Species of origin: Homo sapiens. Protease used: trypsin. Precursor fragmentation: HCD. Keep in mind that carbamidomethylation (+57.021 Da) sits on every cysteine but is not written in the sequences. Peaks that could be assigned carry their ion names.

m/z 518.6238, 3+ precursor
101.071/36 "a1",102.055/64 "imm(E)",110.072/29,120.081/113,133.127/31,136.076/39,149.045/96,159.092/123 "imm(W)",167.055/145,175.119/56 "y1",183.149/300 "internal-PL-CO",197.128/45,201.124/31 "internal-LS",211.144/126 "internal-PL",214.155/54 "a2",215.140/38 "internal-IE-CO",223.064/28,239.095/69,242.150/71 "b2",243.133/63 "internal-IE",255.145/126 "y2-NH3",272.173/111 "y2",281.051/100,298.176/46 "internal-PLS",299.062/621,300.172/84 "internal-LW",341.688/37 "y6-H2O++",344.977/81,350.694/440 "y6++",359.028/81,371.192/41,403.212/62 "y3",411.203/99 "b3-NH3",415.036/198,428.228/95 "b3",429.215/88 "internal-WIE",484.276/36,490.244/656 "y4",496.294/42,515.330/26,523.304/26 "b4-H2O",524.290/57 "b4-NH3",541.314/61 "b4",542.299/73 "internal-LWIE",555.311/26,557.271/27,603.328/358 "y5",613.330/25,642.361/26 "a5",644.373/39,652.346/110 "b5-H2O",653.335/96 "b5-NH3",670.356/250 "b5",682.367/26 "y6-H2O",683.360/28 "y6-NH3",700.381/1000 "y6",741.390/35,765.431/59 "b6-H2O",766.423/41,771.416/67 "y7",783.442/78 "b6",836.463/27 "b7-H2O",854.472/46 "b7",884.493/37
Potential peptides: {"QLWIELAPLSMPR": "99%"}
Backbone bonds with an ion: 11 of 12 | Source protein: Gigaxonin (GAN, Q9H2C0) | Location: 304-316